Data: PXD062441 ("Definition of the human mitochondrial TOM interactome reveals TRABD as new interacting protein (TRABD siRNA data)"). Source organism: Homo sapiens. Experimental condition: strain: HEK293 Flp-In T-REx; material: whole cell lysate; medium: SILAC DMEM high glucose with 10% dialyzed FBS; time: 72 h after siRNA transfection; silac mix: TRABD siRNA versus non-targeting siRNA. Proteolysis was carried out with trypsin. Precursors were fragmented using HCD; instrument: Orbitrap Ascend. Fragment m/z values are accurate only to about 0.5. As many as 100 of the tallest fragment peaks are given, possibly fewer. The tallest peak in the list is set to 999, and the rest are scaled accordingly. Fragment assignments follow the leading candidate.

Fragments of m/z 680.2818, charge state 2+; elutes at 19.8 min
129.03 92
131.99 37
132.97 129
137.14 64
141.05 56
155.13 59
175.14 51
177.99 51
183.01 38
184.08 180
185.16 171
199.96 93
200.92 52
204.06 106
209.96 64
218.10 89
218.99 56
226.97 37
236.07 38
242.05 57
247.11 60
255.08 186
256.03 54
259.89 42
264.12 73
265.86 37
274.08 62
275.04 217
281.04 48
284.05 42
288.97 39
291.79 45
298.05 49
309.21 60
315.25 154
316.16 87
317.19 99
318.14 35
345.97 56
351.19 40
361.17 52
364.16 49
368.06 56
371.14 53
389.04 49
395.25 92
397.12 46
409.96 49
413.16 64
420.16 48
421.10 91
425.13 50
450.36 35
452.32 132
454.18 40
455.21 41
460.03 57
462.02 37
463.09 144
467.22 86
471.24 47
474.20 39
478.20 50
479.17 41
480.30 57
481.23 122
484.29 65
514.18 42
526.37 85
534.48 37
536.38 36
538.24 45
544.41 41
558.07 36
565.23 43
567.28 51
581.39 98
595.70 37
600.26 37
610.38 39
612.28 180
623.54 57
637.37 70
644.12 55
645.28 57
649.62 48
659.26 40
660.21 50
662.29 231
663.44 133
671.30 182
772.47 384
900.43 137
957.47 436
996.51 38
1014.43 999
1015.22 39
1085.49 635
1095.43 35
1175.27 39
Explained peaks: 185.16 [y1+ +R[Label:13C(6)15N(4)]]; 395.25 [y3+ +PL]; 452.32 [y4+ +G]; 612.28 [y5+ +C[Carbamidomethyl]]; 772.47 [y6+ +C[Carbamidomethyl]]; 900.43 [y7+ +Q]; 957.47 [y8+ +G]; 1014.43 [y9+ +G]; 1085.49 [y10+ +A]; 275.04 [b3+ +GGC[Carbamidomethyl]]; 247.11 [a3+]; 671.30 [parent-H2O++]
Assignment: GGC[Carbamidomethyl]AGGQC[Carbamidomethyl]C[Carbamidomethyl]GPLR[Label:13C(6)15N(4)]
Certainty: high, 99%
Molecular formula: C44[13C]6H84N16[15N]4O18S3
Theoretical neutral mass: 1358.5517 Da
Error: -2.0 ppm
Intensity explained: 40%
Cleavages seen: 9 of 12
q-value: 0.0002
Protein: Slit homolog 2 protein (SLIT2, O94813)
Protein positions: 1484-1496
Species: Homo sapiens
Neutral mass: 1358.549 Da